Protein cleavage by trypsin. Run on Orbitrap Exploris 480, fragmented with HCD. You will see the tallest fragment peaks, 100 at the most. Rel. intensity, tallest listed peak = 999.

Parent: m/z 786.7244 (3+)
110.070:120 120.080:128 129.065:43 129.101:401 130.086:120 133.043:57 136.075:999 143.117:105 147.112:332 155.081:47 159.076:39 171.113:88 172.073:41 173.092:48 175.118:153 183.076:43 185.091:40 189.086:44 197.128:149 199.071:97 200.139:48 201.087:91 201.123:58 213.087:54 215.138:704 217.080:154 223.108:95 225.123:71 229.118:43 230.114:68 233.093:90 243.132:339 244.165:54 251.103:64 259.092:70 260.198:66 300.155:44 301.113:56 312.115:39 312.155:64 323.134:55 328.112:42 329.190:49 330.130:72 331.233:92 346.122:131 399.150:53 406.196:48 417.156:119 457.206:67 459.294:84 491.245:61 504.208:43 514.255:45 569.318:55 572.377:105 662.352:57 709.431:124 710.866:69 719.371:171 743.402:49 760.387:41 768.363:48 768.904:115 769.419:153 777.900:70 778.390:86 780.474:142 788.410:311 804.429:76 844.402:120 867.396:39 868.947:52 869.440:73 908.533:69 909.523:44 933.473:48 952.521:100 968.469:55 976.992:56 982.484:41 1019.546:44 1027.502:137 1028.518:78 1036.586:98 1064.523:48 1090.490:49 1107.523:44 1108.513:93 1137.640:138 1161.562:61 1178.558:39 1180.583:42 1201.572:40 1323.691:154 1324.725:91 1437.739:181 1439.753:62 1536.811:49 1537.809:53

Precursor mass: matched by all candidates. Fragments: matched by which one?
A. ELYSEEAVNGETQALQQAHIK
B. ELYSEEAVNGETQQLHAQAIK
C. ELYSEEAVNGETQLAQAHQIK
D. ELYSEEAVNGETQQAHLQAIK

Choose D, ELYSEEAVNGETQQAHLQAIK.

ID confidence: confident
Peak identities: 110.07 [H immonium] | 129.10 [y1-H2O] | 130.09 [y1-NH3] | 136.08 [Y immonium] | 143.12 [AV-CO internal] | 147.11 [y1] | 171.11 [AV internal] | 172.07 [NG internal] | 173.09 [EA-CO internal] | 183.08 [EA-H2O internal] | 189.09 [SE-CO internal] | 199.07 [SE-H2O internal] | 201.09 [EA internal] | 215.14 [a2] | 217.08 [SE internal] | 223.11 [YS-CO internal] | 225.12 [b2-H2O] | 230.11 [TQ internal] | 233.09 [YS-H2O internal] | 243.13 [b2] | 251.10 [YS internal] | 259.09 [EE internal] | 260.20 [y2] | 300.16 [EAV internal] | 301.11 [NGE internal] | 312.12 [EEA-H2O internal] | 328.11 [SEE-H2O internal] | 330.13 [EEA internal] | 331.23 [y3] | 346.12 [SEE internal] | 406.20 [b3] | 459.29 [y4] | 569.32 [y10++] | 572.38 [y5] | 662.35 [y12++] | 709.43 [y6] | 710.87 [y13-NH3++] | 719.37 [y13++] | 760.39 [y14-NH3++] | 768.90 [y14++] | 780.47 [y7] | 804.43 [y15++] | 868.95 [y16++] | 908.53 [y8] | 933.47 [y17++] | 968.47 [y18-NH3++] | 976.99 [y18++] | 1019.55 [y9-NH3] | 1036.59 [y9] | 1137.64 [y10] | 1323.69 [y12] | 1437.74 [y13] | 1536.81 [y14] | 1537.81 [y14 iso1]